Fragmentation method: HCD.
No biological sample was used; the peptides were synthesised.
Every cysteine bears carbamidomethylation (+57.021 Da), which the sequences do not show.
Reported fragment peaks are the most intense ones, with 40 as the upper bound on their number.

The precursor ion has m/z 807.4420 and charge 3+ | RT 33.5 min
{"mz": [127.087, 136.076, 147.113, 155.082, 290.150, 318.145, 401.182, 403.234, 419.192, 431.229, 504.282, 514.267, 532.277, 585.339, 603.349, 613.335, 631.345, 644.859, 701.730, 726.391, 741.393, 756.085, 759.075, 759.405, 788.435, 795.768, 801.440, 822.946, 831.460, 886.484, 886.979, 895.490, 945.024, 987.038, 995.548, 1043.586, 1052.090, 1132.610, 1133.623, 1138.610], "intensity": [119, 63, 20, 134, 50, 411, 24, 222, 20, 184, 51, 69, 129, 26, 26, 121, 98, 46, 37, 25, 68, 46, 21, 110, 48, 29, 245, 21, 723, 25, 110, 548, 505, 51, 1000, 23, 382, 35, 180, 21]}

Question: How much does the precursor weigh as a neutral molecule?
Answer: 2419.304 Da, where the mass equals 3 times (m/z − 1.00728).

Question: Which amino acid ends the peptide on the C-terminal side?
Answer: K, lysine.

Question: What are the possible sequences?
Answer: GPYLTVQPLYRPYKQQNQVK
Posterior probability: 0.99

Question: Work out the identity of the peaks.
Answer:
147.113  y1
726.391  y11^2+
831.460  y13^2+
895.490  y14^2+
945.024  y15^2+
995.548  y16^2+
1052.090  y17^2+
701.730  y17^3+
1133.623  y18^2+
756.085  y18^3+
788.435  y19^3+
155.082  b2
318.145  b3
431.229  b4
532.277  b5
631.345  b6
759.405  b7
1132.610  b10
644.859  b11^2+
822.946  y13-17^2+
886.979  y14-17^2+
987.038  y16-17^2+
1043.586  y17-17^2+
514.267  b5-18
613.335  b6-18
741.393  b7-18
127.087  a2
290.150  a3
403.234  a4
504.282  a5
603.349  a6
801.440  parent-18^3+
136.076  immonium Y